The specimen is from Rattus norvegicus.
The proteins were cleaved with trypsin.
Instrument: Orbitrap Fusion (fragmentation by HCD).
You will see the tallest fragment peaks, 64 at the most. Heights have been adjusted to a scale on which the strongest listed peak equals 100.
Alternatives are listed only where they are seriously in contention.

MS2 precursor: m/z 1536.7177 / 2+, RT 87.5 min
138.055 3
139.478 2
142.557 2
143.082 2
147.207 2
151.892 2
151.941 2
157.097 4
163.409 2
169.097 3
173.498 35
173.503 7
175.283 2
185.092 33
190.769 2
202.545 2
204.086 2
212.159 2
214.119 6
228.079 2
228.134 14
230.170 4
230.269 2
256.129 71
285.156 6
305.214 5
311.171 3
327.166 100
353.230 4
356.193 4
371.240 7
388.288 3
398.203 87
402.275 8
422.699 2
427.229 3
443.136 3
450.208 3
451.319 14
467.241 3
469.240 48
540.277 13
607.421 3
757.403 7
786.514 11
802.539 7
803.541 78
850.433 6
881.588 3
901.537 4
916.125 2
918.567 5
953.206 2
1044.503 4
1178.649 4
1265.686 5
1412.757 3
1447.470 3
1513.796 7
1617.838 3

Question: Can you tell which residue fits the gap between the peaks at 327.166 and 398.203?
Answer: Observed 71.037, residue mass 71.037, matched to alanine (A).

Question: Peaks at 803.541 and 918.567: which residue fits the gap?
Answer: Spacing 115.026 -> aspartate (D), residue mass 115.027.

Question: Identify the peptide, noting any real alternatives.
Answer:
1. (+42.01)-AAAAAAAAGDSDSWDADTFSMEDPVRK(+304.21) - very high

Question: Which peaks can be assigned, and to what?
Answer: 143.082: int. AA, 157.097: a(2), 185.092: b(2), 214.119: int. AAA, 228.134: a(3), 256.129: b(3), 285.156: int. AAAA, 305.214: cleaved tag, 327.166: b(4), 353.230: int. PVR, 398.203: b(5), 451.319: y(1), 469.240: b(6), 540.277: b(7), 607.421: y(2), 786.514: y(4)-NH3, 803.541: y(4), 901.537: y(5)-NH3, 918.567: y(5), 1044.503: y(15)(2+), 1178.649: y(7), 1265.686: y(8), 1412.757: y(9), 1513.796: y(10)

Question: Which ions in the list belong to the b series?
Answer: b2, b3, b4, b5, b6 and b7.